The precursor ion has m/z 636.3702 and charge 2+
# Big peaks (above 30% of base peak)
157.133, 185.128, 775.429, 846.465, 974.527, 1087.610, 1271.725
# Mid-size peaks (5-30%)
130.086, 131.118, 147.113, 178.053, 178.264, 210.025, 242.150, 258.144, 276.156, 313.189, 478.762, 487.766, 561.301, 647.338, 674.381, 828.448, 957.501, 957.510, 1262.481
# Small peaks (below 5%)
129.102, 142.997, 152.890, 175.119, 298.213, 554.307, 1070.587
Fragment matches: 147.113 y1, 276.156 y2, 561.301 y4, 674.381 y5, 775.429 y6, 846.465 y7, 974.527 y8, 487.766 y8^2+, 1087.610 y9, 185.128 b2, 298.213 b3, 129.102 y1-H2O, 130.086 y1-NH3, 258.144 y2-H2O, 828.448 y7-H2O, 957.501 y8-NH3, 478.762 y8-H2O^2+, 1070.587 y9-NH3, 554.307 b10-H2O^2+, 157.133 a2, 1271.725 precursor, 242.150 internal LQ, 313.189 internal LQA
Interpretation: AILQATLREEK (99%)
Precursor error: +1.1 ppm; Species: Homo sapiens; Precursor neutral mass: 1270.726 Da; Order not shown by the fragments: A1-I2, R8-E9

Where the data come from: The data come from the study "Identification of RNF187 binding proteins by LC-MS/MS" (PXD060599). In terms of species, the sample is from Homo sapiens. The sample: strain: human spermatogonial stem cell line; material: cell lysate immunoprecipitate; treatment: Flag-RNF187 bait (anti-Flag IP); genotype: overexpression of Flag-RNF187; medium: DMEM/F-12 with 10% FBS; extract: anti-Flag immunoprecipitation, in-gel tryptic digest. The peptides come from proteins digested with trypsin. These spectra were measured on Orbitrap Fusion Lumos. Charge deconvolution was applied to those fragments whose charge was readable.